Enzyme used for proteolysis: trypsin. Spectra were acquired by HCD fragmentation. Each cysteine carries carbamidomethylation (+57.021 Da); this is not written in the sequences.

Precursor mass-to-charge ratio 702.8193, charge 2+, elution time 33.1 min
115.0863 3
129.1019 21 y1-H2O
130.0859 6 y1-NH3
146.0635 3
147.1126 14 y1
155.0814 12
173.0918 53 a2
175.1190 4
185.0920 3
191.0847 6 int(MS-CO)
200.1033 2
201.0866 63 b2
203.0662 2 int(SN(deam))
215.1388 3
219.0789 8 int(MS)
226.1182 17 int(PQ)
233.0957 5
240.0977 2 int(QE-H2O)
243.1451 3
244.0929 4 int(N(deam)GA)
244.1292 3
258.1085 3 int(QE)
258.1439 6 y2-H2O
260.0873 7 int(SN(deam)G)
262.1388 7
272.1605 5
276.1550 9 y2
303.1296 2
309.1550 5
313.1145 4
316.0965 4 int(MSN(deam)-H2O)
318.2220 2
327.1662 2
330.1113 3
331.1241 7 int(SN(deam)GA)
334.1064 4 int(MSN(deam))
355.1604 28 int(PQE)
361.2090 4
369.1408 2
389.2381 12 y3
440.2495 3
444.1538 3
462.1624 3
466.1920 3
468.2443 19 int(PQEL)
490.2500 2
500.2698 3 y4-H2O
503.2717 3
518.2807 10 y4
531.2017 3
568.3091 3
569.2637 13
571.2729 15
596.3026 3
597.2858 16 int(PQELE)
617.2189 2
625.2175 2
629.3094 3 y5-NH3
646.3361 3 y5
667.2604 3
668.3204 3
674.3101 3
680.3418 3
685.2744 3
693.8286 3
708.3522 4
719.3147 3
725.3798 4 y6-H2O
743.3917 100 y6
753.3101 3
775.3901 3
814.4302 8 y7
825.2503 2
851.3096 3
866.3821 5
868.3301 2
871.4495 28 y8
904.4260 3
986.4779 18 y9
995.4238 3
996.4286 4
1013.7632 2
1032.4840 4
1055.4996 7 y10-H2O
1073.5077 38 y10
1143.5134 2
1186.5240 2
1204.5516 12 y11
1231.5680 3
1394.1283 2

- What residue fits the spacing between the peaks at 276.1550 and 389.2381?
  The observed gap, 113.0831, agrees with the residue mass of leucine or isoleucine (L/I), 113.0841.

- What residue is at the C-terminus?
  Lysine (K).

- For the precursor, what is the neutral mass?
  It is 1403.624 Da, since (m/z − 1.00728) × 2 gives that value.

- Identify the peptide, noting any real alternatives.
  #1 AEMSN(deam)GAPQELEK (confidence 0.99)

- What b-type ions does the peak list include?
  b2.